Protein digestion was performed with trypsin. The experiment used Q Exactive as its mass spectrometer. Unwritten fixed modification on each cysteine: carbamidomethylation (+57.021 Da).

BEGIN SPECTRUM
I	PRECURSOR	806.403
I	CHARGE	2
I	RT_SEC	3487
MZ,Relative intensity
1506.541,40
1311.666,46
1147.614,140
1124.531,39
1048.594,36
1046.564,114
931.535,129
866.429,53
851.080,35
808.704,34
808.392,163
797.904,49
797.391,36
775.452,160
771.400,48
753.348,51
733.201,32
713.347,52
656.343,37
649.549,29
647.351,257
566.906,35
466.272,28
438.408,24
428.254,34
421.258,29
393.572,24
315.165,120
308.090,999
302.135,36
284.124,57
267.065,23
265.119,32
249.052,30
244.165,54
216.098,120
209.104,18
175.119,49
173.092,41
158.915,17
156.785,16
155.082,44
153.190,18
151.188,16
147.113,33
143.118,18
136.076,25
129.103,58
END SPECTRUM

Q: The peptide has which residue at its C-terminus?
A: The residue is arginine (R).

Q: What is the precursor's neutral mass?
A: Using (m/z − 1.00728) × 2, the mass is 1610.791 Da.

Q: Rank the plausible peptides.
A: {"ATEYTDGVKPEFVR": "firm, 99%"}

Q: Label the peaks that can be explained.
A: 175.119 = y1+; 421.258 = y3+; 647.351 = y5+; 775.452 = y6+; 931.535 = y8+; 466.272 = y8++; 1046.564 = y9+; 1147.614 = y10+; 173.092 = b2+; 302.135 = b3+; 155.082 = b2-H2O+; 284.124 = b3-H2O+; 136.076 = imm Y